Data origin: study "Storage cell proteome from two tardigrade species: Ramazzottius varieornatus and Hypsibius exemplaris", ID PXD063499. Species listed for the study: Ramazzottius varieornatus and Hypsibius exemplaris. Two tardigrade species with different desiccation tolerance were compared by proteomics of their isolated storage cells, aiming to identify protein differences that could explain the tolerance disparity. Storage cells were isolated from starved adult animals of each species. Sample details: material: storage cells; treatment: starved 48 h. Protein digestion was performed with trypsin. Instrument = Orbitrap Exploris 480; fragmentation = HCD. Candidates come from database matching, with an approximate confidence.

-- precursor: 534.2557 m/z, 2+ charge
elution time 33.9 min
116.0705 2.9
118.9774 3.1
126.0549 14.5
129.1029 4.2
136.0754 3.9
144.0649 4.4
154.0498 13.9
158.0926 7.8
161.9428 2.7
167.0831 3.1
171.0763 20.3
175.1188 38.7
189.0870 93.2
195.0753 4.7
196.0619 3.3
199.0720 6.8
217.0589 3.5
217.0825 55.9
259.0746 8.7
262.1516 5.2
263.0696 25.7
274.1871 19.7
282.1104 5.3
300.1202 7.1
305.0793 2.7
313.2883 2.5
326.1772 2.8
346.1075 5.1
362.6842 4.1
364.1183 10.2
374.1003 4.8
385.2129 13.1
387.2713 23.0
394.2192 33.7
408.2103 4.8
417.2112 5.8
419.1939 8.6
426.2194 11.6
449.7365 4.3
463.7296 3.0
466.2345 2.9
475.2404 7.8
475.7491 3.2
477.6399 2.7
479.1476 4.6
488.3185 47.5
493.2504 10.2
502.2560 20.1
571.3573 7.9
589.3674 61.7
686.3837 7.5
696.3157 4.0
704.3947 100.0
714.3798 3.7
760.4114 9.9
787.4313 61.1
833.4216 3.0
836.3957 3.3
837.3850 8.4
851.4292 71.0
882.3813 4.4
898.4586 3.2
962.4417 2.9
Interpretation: SEM[Oxidation]DTTLVR
Confidence: 99%
Chemical formula: C42H74N12O18S | Theoretical neutral mass: 1066.4965 Da | Intensity explained: 77% | Bonds covered: 7 of 8 | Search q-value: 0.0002 | Protein match: T-complex protein 1 subunit zeta (RvY_12547-1, A0A1D1VJV3) | Location: 201-209 | Protein's organism: Ramazzottius varieornatus | Observed mass: 1066.497 Da
Annotated peaks:
y1	175.1188
y2	274.1871
y3	387.2713
y4	488.3185
y5	589.3674
y6	704.3947
y7	851.4292
y7++	426.2194
b2	217.0825
b3	364.1183
b4	479.1476
y1-NH3	158.0926
y5-H2O	571.3573
y6-H2O	686.3837
y7-CH4SO	787.4313
y7-H2O	833.4216
y7-CH4SO++	394.2192
y7-H2O++	417.2112
b2-H2O	199.0720
b3-CH4SO	300.1202
b3-H2O	346.1075
a2	189.0870
p-CH4SO++	502.2560
internal-M[Oxidation]D	263.0696